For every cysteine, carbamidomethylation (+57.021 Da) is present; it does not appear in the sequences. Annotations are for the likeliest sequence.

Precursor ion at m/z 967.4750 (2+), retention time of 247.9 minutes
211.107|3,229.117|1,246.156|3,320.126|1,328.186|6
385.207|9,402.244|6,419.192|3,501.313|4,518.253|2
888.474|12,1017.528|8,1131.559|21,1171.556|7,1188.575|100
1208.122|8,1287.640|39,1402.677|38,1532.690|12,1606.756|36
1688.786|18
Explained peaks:
- 246.16: y2 +AR
- 402.24: y4 +GV
- 501.31: y5 +V
- 888.47: y8 +NCI
- 1131.56: y10 +NE
- 1188.58: y11 +G
- 1287.64: y12 +V
- 1402.68: y13 +D
- 1606.76: y15 +GF
- 229.12: b2 +(ac)-SV
- 328.19: b3 +V
- 385.21: b4 +G
- 1532.69: b14
- 1688.79: b16 +GV
- 1171.56: y11-NH3
- 211.11: b2-H2O
- 419.19: int. VGFD
Matches:
1. (ac)-SVVGFDVGNENCIVGVAR, very strong
Mass error: -0.5 ppm
Backbone bonds with an ion: 11 of 17
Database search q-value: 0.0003
Measured neutral mass: 1932.935 Da

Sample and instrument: Organism(s): Physcomitrium patens. Proteins were cut into peptides with trypsin. MS/MS acquired on LTQ Orbitrap Velos.